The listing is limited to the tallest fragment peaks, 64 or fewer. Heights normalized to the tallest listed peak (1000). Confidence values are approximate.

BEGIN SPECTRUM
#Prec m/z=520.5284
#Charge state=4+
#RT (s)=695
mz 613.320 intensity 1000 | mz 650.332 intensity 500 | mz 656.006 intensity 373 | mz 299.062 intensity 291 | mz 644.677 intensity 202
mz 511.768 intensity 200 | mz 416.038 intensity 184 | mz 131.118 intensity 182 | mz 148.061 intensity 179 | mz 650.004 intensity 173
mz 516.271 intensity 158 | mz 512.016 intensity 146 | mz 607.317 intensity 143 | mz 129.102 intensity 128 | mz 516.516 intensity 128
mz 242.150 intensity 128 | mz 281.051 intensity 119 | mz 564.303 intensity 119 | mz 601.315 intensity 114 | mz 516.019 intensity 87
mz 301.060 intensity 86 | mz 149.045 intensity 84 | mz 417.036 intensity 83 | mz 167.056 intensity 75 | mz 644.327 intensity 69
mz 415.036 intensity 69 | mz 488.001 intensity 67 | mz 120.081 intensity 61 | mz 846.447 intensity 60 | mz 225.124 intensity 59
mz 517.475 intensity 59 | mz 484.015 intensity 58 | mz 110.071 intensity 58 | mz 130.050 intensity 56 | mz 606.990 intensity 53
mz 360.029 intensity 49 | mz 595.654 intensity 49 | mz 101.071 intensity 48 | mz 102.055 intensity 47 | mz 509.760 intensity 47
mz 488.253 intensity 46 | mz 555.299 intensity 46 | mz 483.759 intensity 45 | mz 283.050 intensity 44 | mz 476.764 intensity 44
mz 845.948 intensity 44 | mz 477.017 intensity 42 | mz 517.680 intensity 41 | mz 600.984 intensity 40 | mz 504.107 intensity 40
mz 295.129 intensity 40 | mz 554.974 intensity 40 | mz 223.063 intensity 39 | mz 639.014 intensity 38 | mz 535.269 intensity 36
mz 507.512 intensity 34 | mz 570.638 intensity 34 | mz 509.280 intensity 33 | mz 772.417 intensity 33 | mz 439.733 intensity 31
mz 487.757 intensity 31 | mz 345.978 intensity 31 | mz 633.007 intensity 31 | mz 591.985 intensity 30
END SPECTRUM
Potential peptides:
- LQGAKERAHQQKKHSGFE: 90%
Mods: none | Chemical formula: C89H143N31O27 | Theoretical neutral mass: 2078.0770 Da | Error: +3.6 ppm | Intensity explained: 38% | Cleavages seen: 5 of 17 | Residues the ladder does not order: G3-A4, K5-G16
Marked peaks:
m/z 101.071: immonium Q
m/z 102.055: immonium E
m/z 110.071: immonium H
m/z 120.081: immonium F
m/z 130.050: y1-H2O
m/z 148.061: y1
m/z 225.124: b2-NH3
m/z 242.150: b2
m/z 295.129: y2
m/z 516.271: precursor-NH3⁴⁺
m/z 570.638: y14³⁺
m/z 595.654: b16³⁺
m/z 613.320: y16³⁺
m/z 644.677: b17³⁺
m/z 656.006: y17³⁺
m/z 846.447: y14-H2O²⁺

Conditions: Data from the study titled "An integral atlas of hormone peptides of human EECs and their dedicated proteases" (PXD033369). This sample is of Homo sapiens origin. Experimental condition: genotype: wild type. Protease digestion: not performed. MS used: Orbitrap Exploris 480.